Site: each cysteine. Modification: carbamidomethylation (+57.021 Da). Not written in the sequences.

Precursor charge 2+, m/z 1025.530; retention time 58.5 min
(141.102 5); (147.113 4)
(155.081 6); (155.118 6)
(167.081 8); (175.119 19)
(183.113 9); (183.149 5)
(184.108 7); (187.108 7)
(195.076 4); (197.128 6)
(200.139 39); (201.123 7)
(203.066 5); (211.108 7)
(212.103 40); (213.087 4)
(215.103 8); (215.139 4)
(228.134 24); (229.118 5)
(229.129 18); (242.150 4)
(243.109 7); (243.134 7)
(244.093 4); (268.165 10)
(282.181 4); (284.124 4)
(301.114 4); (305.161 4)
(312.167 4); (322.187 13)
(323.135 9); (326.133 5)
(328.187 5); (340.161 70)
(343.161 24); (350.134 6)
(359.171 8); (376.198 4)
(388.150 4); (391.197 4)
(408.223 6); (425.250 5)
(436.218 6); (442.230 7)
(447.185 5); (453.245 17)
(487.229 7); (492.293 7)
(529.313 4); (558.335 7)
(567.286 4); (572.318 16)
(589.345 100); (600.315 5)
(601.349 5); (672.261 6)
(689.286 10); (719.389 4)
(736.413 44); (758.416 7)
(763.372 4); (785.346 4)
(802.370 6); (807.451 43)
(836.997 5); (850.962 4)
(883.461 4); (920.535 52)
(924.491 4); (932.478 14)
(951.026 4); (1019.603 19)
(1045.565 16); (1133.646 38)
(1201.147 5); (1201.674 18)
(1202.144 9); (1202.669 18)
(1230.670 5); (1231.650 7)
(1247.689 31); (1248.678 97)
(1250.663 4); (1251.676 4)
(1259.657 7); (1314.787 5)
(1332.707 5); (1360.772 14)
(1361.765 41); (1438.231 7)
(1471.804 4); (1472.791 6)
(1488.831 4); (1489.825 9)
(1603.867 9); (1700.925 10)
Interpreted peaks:
* 589.345 = y5
* 1248.678 = y11
* 340.161 = int PNQ
* 920.535 = y8
* 736.413 = y6
* 807.451 = y7
* 1361.765 = y12
* 212.103 = int PN
* 1133.646 = y10
* 343.161 = int IN[Deamidated]N
* 1019.603 = y9
* 175.119 = y1
* 453.245 = int PNQI
* 572.318 = y5-NH3
* 322.187 = y2
* 689.286 = b6
* 268.165 = int PGI
* 1700.925 = y15
* 1489.825 = y13
* 1603.867 = y14
* 359.171 = int FPN
* 201.123 = int IN[Deamidated]-CO
* 487.229 = int FPNQ
* 243.109 = int NQ
* 184.108 = int PN-CO
* 442.230 = int IN[Deamidated]NV
* 492.293 = y4
* 1231.650 = y11-NH3
* 1472.791 = y13-NH3
* 155.081 = int PG
* 350.134 = b3
* 802.370 = b7
* 672.261 = b6-NH3
* 203.066 = b2
* 229.118 = int IN[Deamidated]
* 447.185 = b4
* 719.389 = y6-NH3
* 785.346 = b7-NH3
* 305.161 = y2-NH3
* 850.962 = y15++
* 924.491 = y16++
* 242.150 = int QI
Rank 1: SDFPNQIN[Deamidated]NVLAFPGIFR (0.98)
Chemical formula: C95H140N24O27 | Calculated monoisotopic mass: 2049.0320 Da | Share of listed intensity explained: 64% | Bond coverage: 15 of 17 | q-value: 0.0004

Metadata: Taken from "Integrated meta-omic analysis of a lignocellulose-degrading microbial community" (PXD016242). Peptides were generated by digestion with trypsin. Mass spectrometer: Q Exactive. Fragmentation method: HCD.